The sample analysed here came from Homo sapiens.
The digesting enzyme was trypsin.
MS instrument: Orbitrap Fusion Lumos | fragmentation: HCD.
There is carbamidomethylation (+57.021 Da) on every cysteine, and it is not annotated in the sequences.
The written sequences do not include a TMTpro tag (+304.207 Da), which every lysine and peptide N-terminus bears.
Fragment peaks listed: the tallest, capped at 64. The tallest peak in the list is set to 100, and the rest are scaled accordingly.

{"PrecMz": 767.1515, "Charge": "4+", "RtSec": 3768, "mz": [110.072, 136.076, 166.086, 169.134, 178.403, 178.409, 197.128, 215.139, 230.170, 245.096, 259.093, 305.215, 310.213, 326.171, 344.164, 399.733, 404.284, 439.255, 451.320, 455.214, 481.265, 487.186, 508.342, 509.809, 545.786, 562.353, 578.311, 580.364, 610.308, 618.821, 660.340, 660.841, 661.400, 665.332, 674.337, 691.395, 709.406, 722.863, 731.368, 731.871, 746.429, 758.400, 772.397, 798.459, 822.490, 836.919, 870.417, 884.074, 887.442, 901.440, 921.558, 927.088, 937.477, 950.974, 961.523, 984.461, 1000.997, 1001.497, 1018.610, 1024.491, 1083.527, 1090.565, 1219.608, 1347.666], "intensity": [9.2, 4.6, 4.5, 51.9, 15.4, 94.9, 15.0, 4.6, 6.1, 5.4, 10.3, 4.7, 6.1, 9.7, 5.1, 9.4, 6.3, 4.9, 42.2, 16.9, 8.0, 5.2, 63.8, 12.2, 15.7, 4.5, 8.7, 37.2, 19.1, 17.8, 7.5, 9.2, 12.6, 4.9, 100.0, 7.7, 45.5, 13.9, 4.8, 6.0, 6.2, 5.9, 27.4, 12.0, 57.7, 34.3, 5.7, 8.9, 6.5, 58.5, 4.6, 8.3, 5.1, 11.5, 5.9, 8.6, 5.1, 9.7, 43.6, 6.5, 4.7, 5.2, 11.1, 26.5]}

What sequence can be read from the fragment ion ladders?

Since the precursor at m/z 767.1515 has charge 4+, its neutral mass is 3064.577 Da.

The y ions, taken from the C-terminus, build up from water plus a proton (19.018):
y1 451.320: +432.302 = K(+304.21)
y2 580.364: +129.044 = E
y3 709.406: +129.042 = E
y4 822.490: +113.084 = L/I
y5 921.558: +99.068 = V
y6 1018.610: +97.052 = P
From the final y ion to the full peptide (MH+): 2046.97 = a gap, left open

b series read N-terminus first; origin at a proton (1.007):
b1 404.284: +403.277 = V with the terminal +304.21
b3 661.400: +257.116 = a gap, perhaps A + W, or E + Q
b4 798.459: +137.059 = H
b5 961.523: +163.064 = Y
b6 1090.565: +129.042 = E
b7 1219.608: +129.043 = E
b8 1347.666: +128.058 = Q

Across the two ladders, b 1347.666 to the complement of y 1018.610: 700.32 = a gap, left open

So far the sequence reads V[gap 257.116]HYEEQ[gap 700.32]PVLEEK, with masses in place of the unread parts. L = Leu or Ile.

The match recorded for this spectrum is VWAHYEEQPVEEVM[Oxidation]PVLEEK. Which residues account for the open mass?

WA weighs 257.116, for the gap of 257.116.
PVEEVM[Oxidation] weighs 700.310, for the gap of 700.32.
Total: 3064.571 Da calculated, 3064.577 Da from the precursor.

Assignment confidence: near certain
Peak assignments: 110.07 Imm-H; 136.08 Imm-Y; 169.13 int(PV-CO); 197.13 int(PV); 245.10 int(M[Oxidation]P); 259.09 int(EE); 305.22 whole tag; 310.21 int(PVL); 326.17 int(PVE); 344.16 int(VM[Oxidation]P); 399.73 b4++; 404.28 b1+; 439.26 int(PVLE); 451.32 y1+; 455.21 int(PVEE); 481.27 b5++; 509.81 y6++; 545.79 b6++; 562.35 y2-H2O+; 580.36 y2+; 610.31 b7++; 661.40 b3+; 665.33 b8-H2O++; 674.34 b8++; 691.40 y3-H2O+; 709.41 y3+; 722.86 b9++; 772.40 b10++; 798.46 b4+; 822.49 y4+; 836.92 b11++; 901.44 b12++; 921.56 y5+; 950.97 b13++; 961.52 b5+; 1018.61 y6+; 1024.49 b14++; 1090.57 b6+; 1219.61 b7+; 1347.67 b8+